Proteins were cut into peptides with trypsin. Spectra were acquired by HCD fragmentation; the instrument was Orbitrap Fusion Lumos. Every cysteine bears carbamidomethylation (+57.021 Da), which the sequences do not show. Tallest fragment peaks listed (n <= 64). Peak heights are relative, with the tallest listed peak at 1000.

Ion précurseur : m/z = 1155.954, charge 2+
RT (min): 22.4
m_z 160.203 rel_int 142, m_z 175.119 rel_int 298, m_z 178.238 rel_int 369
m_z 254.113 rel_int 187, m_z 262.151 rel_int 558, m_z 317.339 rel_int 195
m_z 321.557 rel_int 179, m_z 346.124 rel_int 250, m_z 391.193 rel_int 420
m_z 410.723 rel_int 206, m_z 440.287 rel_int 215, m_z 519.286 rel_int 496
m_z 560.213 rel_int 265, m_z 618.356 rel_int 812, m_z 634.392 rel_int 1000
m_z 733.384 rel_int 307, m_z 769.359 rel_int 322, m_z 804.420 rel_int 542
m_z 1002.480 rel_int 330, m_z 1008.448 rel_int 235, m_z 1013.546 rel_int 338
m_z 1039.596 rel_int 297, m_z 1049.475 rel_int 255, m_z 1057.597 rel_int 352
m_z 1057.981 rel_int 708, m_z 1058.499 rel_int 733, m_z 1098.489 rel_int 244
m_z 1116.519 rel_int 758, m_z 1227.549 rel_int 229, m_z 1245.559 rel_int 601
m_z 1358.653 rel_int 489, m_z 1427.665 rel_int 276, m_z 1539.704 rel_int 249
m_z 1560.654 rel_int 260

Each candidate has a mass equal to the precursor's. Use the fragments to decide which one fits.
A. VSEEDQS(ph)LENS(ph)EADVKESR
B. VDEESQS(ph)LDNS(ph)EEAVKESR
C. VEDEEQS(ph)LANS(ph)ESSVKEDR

Option: A; peptide: VSEEDQS(ph)LENS(ph)EADVKESR. b and y ions matched in the spectrum: 8 for A, 6 for B and 2 for C.

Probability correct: 85%
Competing matches: VS(ph)EEDQSLENS(ph)EADVKESR (confidence 10%)
What each peak is for the leading candidate:
175.119 y1
262.151 y2
346.124 internal SEE
391.193 y3
519.286 y4
560.213 b5
618.356 y5
733.384 y6
804.420 y7
1002.480 y9-H3PO4
1116.519 y10-H3PO4
1245.559 y11-H3PO4
1358.653 y12-H3PO4